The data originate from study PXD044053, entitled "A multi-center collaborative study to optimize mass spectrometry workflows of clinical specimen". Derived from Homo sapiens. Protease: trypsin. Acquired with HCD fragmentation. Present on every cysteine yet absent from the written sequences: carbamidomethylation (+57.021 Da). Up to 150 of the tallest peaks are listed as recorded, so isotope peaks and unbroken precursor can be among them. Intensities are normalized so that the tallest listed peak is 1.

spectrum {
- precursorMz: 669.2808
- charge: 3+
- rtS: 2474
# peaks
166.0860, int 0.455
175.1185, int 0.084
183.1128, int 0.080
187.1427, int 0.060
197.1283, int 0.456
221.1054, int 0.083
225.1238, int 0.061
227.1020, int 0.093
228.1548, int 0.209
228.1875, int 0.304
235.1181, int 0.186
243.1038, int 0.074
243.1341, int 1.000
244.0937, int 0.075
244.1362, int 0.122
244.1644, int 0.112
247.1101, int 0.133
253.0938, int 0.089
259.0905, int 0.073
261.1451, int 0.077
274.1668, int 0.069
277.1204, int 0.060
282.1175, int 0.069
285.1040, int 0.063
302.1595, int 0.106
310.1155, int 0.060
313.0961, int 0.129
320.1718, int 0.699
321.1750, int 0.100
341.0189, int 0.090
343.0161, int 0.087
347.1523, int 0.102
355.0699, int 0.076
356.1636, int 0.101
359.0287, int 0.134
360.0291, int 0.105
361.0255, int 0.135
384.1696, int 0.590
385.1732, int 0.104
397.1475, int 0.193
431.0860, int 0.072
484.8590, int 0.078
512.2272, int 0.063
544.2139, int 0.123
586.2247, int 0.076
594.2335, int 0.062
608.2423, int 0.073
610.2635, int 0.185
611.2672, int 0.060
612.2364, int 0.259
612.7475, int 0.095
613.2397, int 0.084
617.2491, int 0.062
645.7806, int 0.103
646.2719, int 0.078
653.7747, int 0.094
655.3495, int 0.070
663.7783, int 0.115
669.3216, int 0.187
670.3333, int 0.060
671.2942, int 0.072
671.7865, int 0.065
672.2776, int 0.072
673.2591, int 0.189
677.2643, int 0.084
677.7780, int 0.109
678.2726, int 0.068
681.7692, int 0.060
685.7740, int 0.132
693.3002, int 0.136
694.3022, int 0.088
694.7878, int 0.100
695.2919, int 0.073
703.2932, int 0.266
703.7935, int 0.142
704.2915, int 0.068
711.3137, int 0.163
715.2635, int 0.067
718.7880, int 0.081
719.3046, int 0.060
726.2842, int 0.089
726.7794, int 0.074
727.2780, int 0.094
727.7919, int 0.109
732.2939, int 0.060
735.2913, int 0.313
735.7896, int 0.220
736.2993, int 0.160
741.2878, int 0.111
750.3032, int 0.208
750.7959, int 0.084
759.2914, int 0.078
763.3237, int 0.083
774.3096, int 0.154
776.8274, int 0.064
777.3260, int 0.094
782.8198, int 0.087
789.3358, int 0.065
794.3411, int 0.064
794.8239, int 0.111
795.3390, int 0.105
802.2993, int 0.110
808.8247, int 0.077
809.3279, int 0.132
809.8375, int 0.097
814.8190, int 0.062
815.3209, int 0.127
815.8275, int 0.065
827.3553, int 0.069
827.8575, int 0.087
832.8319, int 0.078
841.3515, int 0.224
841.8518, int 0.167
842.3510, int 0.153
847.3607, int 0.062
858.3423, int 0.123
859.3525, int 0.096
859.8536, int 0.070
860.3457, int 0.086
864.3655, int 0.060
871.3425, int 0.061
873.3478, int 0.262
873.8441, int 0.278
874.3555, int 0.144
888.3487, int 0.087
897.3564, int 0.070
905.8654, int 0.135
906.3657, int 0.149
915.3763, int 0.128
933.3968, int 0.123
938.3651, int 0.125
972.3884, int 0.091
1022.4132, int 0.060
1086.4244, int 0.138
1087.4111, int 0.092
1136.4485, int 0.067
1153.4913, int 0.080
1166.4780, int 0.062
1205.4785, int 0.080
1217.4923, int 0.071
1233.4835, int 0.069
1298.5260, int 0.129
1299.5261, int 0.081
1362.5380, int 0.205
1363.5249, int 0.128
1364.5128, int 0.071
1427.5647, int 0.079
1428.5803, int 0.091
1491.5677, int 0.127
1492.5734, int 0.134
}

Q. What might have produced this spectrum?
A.
- VM(ox)HPETM(ox)NTSGHDFEEL, probability 99%

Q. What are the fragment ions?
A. 183.1128 -> b2-CH4SO, 243.1341 -> y2-H2O, 244.1362 -> y2-H2O isotope, 247.1101 -> b2, 261.1451 -> y2, 282.1175 -> internal SGH, 310.1155 -> internal GHD, 320.1718 -> b3-CH4SO, 321.1750 -> b3-CH4SO isotope, 347.1523 -> b6-H2O(2+), 356.1636 -> b6(2+), 384.1696 -> b3, 385.1732 -> b3 isotope, 397.1475 -> internal SGHD, 610.2635 -> b5, 611.2672 -> b5 isotope, 677.7780 -> b12(2+), 693.3002 -> b6-H2O, 694.3022 -> b6-H2O isotope, 711.3137 -> b6, 726.2842 -> b13-H2O(2+), 726.7794 -> b13-H2O(2+) isotope, 727.2780 -> b13-H2O(2+) 2nd isotope, 735.2913 -> b13(2+), 735.7896 -> b13(2+) isotope, 789.3358 -> y6, 808.8247 -> b14(2+), 809.3279 -> b14(2+) isotope, 858.3423 -> b7, 859.3525 -> b7 isotope, 873.3478 -> b15(2+), 873.8441 -> b15(2+) isotope, 915.3763 -> y8-H2O, 933.3968 -> y8, 972.3884 -> b8, 1153.4913 -> b11-CH4SO, 1217.4923 -> b11

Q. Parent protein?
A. Neuroserpin (SERPINI1, Q99574), residues 394 to 410.